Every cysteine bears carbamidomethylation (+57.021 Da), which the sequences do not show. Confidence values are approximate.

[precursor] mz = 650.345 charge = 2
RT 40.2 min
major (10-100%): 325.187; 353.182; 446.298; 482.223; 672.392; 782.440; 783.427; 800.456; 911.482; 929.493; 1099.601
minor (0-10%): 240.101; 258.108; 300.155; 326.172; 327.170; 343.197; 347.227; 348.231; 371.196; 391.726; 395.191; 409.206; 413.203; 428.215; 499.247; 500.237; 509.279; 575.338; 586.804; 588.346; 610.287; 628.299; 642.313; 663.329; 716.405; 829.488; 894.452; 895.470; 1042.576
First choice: no confident match
Neutral mass: 1298.675 Da

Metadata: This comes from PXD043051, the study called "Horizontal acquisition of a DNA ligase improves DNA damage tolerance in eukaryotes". The sample was sourced from Adineta vaga. enzyme=trypsin. Acquired on timsTOF Pro.